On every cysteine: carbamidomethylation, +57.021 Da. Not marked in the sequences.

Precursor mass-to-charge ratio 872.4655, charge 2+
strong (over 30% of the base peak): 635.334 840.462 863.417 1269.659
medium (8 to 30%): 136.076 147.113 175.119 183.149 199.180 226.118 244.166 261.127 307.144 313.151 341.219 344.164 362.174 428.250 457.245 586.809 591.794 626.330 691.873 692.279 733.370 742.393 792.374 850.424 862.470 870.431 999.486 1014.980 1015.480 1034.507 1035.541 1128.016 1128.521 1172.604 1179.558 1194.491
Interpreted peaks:
ion	m/z
y1 +R	175.119
y9	1035.541
y10 +H	1172.604
y10 2+	586.809
y11 +P	1269.659
y11 2+	635.334
y12 2+ +L	691.873
y13 2+ +T	742.393
b2 +M(+15.99)L	261.127
b3 +T	362.174
y11-H2O 2+	626.330
b3-H2O	344.164
b4-H2O	457.245
precursor-CH4SO 2+	840.462
Y immonium	136.076
Best match: M(+15.99)LTLPHGADEVYILR
Conf.: 0.90
Lower-ranked matches: -
Modified residues: oxidation on M1
Mass error: +8.0 ppm
Explained intensity: 50%
Bonds covered: 6 of 14
From protein: Zinc finger protein 644 (ZNF644, Q9H582)
Protein positions: 1248-1262
Measured neutral mass: 1742.916 Da

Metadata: Species sampled: Homo sapiens. Experimental condition: strain: U2OS; treatment: untreated; time: 0 h; extract: His10-SUMO-2 conjugate purification (denaturing). Enzyme: trypsin. How were the ions fragmented? By HCD.